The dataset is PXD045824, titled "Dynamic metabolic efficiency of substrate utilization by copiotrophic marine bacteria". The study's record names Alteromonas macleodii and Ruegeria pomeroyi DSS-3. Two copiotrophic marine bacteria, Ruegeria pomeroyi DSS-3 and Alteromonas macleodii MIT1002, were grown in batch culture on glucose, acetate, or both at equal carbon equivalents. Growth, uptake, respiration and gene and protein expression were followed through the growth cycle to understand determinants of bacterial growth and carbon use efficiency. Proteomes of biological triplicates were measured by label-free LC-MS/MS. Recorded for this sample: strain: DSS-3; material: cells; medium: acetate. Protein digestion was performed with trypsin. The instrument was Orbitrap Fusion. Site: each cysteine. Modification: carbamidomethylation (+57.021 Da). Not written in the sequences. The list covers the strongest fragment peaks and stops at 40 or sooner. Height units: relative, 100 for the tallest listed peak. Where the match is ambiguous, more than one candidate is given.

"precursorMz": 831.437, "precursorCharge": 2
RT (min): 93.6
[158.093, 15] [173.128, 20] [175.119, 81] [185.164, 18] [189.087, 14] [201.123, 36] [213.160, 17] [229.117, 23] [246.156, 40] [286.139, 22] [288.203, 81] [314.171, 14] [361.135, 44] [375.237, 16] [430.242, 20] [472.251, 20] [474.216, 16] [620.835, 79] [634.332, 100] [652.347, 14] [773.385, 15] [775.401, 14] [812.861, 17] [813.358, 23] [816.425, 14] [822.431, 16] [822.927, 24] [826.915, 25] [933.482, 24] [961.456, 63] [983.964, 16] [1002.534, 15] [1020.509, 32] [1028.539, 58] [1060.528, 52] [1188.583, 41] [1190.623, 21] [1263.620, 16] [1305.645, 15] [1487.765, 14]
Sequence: SLRDAVGTLDGSAMLR
Confidence: 90%
Modifications: none
Calculated mass: 1660.8567 Da
Explained intensity: 47%
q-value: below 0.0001
From protein: Gamma-glutamylisopropylamide synthetase, putative (SPO2607, Q5LQ88)
Protein positions: 398-413
Protein's organism: Ruegeria pomeroyi
Observed mass: 1660.859 Da
Assigned peaks: y1+ = 175.119 | y2+ = 288.203 | y6+ = 634.332 | y10+ = 1020.509 | y12+ = 1190.623 | y13+ = 1305.645 | b2+ = 201.123 | b4+ = 472.251 | b10+ = 1028.539 | y1-NH3+ = 158.093 | a2+ = 173.128 | precursor-H2O++ = 822.431 | precursor-NH3++ = 822.927 | internal-LD = 229.117 | internal-DAV = 286.139